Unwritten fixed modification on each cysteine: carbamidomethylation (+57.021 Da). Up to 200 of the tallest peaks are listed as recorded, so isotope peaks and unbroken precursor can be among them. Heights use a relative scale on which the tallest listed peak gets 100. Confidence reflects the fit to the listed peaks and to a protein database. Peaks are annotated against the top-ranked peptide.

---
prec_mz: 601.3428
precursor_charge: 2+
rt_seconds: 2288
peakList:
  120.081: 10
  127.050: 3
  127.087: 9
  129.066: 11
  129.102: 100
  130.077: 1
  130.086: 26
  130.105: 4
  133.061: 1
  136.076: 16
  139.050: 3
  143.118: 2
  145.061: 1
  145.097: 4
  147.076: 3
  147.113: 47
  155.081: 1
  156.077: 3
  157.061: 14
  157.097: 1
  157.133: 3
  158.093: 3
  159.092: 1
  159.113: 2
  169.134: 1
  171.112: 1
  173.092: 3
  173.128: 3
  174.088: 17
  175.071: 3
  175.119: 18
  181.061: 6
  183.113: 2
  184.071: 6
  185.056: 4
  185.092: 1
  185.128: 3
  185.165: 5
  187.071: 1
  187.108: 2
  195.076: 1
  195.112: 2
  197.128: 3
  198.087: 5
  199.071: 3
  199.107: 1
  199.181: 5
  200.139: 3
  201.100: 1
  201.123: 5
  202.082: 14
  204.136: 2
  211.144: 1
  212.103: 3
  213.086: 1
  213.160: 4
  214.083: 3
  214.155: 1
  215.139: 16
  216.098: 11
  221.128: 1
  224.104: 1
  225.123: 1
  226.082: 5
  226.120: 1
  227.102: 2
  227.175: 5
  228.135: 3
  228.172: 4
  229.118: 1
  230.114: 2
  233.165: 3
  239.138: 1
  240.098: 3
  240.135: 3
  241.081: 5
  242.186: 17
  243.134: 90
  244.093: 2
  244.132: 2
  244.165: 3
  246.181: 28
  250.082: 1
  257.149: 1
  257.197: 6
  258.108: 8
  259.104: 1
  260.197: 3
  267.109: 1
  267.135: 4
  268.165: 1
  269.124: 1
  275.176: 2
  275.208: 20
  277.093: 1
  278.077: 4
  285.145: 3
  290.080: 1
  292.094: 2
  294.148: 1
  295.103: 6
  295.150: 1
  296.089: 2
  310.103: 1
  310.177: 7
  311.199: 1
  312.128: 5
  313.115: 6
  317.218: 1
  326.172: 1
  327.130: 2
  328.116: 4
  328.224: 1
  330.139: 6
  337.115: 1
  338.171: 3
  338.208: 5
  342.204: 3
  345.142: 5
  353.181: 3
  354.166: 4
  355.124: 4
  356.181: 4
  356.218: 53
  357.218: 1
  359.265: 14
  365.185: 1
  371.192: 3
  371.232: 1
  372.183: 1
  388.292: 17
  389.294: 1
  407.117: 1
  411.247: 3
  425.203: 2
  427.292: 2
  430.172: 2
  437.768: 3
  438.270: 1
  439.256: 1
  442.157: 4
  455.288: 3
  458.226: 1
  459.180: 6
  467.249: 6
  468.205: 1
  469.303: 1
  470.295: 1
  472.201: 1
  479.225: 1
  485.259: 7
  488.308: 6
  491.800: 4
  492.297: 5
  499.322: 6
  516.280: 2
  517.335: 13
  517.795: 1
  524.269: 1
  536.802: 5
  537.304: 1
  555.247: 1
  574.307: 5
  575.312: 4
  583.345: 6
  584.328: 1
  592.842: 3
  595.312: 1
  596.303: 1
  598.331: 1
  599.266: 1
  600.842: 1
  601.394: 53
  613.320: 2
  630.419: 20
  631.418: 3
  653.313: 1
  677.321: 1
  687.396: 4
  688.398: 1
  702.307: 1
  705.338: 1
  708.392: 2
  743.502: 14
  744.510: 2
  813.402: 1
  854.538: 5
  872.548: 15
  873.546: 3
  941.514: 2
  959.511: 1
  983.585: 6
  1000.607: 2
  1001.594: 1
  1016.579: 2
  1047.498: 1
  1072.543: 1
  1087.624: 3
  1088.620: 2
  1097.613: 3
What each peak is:
m/z 129.102: y1-H2O
m/z 356.218: EIL internal
m/z 147.113: y1
m/z 130.086: y1-NH3
m/z 630.419: y5
m/z 275.208: y2
m/z 174.088: a2
m/z 388.292: y3
m/z 872.548: y7
m/z 202.082: b2
m/z 743.502: y6
m/z 517.335: y4
m/z 485.259: EILE internal
m/z 330.139: b3
m/z 499.322: y4-H2O
m/z 184.071: b2-H2O
m/z 459.180: b4
m/z 313.115: b3-NH3
m/z 257.197: y2-H2O
m/z 983.585: y8-NH3
m/z 345.142: SQE internal
m/z 312.128: b3-H2O
m/z 854.538: y7-H2O
m/z 492.297: y8-NH3++
m/z 338.208: EIL-H2O internal
m/z 185.056: b2-NH3
m/z 130.105: y1-H2O iso1
m/z 442.157: b4-NH3
m/z 491.800: y8-H2O++
m/z 873.546: y7 iso1
m/z 631.418: y5 iso1
m/z 371.192: QEI internal
m/z 353.181: QEI-H2O internal
m/z 1000.607: y8
m/z 327.130: SQE-H2O internal
m/z 744.510: y6 iso1
m/z 357.218: EIL internal iso1
m/z 469.303: ILEL internal
m/z 389.294: y3 iso1
m/z 371.232: ELK internal
m/z 458.226: SQEI internal
m/z 555.247: b5-NH3
Putative peptide: NSQEILELKK [near certain]
Monoisotopic mass: 1200.6714 Da
Share of listed intensity explained: 42%
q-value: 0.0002
Protein: Uncharacterized protein (TDE_1786, Q73LS6)
Order taken from the database: N1-S2

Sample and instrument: Origin (species): Treponema denticola ATCC 35405. The sample: strain: ATCC 35405. The peptides come from proteins digested with trypsin. Tandem mass spectra were obtained on Q Exactive.